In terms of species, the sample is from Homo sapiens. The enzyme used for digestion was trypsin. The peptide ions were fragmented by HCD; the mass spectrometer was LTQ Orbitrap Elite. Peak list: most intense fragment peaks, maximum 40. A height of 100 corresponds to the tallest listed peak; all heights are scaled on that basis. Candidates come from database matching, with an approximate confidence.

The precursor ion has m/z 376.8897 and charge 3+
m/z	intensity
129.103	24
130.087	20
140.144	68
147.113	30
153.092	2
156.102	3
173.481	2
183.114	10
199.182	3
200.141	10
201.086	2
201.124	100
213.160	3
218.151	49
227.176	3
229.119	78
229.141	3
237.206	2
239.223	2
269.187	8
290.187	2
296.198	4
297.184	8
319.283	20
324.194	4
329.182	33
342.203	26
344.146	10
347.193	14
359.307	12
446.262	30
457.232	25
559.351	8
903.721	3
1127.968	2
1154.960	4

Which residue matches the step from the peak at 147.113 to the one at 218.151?
Delta = 71.038; match: alanine (A) (residue mass 71.037).

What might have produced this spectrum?
DLLDLLVEAK
Certainty: 99%
Also possible: nothing close

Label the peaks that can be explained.
147.11 -> y(1) | 218.15 -> y(2) | 347.19 -> y(3) | 446.26 -> y(4) | 559.35 -> y(5) | 229.12 -> b(2) | 342.20 -> b(3) | 457.23 -> b(4) | 129.10 -> y(1)-H2O | 130.09 -> y(1)-NH3 | 200.14 -> y(2)-H2O | 329.18 -> y(3)-H2O | 324.19 -> b(3)-H2O | 201.12 -> a(2) | 199.18 -> int(LL-CO) | 201.09 -> int(EA) | 213.16 -> int(LV) | 227.18 -> int(LL)

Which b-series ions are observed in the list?
b2, b3 and b4.

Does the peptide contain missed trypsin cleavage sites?
No, none.

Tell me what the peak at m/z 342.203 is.
The peak at m/z 342.203 is assigned to b(3), which represents the first 3 residues (DLL), charge 1+.

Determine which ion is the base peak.
That's a(2) at m/z 201.124, in other words the first 2 residues (DL), charge 1+, minus CO.